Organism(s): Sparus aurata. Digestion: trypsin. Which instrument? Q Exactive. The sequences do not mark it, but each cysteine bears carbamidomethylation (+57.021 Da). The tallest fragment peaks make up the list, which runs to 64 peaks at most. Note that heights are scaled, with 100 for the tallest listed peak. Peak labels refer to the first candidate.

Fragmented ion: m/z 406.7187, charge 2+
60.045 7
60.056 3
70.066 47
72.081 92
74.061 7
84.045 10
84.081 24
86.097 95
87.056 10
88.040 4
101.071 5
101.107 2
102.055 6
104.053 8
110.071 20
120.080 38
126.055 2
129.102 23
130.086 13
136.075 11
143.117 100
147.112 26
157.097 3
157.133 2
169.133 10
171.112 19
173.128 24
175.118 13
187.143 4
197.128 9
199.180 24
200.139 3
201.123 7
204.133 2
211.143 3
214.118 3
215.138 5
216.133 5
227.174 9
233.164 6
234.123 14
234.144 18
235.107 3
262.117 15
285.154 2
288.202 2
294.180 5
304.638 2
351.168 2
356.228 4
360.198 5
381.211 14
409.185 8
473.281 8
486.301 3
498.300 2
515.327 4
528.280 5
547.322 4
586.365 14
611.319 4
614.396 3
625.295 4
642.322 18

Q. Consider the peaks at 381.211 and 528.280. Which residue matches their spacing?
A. The step is 147.069; phenylalanine (F) has residue mass 147.068 and matches it.

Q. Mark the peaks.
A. 60.05 -> immonium S, 72.08 -> immonium V, 84.08 -> immonium K-NH3, 87.06 -> immonium N, 101.11 -> immonium K, 120.08 -> immonium F, 129.10 -> y1-H2O, 130.09 -> y1-NH3, 143.12 -> a2, 147.11 -> y1, 171.11 -> b2, 214.12 -> int. VN, 216.13 -> y2-H2O, 234.12 -> int. NF-CO, 234.14 -> y2, 235.11 -> int. FS, 262.12 -> int. NF, 285.15 -> b3, 381.21 -> y3, 409.19 -> int. NFF, 528.28 -> y4, 625.30 -> y5-NH3, 642.32 -> y5

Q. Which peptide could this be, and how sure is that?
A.
- AVNFFSK (99%)

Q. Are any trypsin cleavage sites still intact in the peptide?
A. It has none.

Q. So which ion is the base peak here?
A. m/z 143.117 = a2; the first 2 residues (AV), charge 1+, minus CO.